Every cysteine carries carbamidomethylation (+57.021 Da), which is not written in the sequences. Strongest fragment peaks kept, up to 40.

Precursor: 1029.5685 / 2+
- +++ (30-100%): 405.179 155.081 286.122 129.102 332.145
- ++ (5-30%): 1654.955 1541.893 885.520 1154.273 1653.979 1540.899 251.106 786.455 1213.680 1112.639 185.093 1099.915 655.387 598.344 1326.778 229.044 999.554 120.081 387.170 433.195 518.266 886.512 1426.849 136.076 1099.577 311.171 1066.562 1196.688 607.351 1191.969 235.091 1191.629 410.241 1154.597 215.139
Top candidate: KIFSPNVVNLTLVDLPGMT (0.99)
Calculated monoisotopic mass: 2057.1231 Da
Error: -0.3 ppm
Explained intensity: 68%
Backbone bonds with an ion: 9 of 18
Taxon: Homo sapiens
Order not fixed by the main ion series: K1-V7, V13-D14, P16-G17, M18-T19
Assignments: 120.081 = imm F, 155.081 = int(PG), 185.093 = int(SP), 215.139 = int(LT), 251.106 = y2, 286.122 = int(PGM), 311.171 = int(PNV), 387.170 = y4-18, 405.179 = y4, 410.241 = int(PNVV), 518.266 = y5, 598.344 = b11-18(2+), 607.351 = b11(2+), 655.387 = b12-17(2+), 786.455 = b7, 885.520 = b8, 999.554 = b9, 1112.639 = b10, 1196.688 = b11-17, 1213.680 = b11, 1326.778 = b12, 1540.899 = b14, 1541.893 = b14 M+1, 1653.979 = b15

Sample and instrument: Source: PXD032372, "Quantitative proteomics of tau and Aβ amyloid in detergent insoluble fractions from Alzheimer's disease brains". Species sampled: Homo sapiens. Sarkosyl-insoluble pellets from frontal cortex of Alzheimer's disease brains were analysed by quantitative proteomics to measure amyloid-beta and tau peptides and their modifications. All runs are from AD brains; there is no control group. Conditions of this sample: material: frontal cortex; clinical group: Alzheimer's disease. The peptides come from proteins digested with Lys-N. The peptide ions were fragmented by HCD; the mass spectrometer was Orbitrap Eclipse.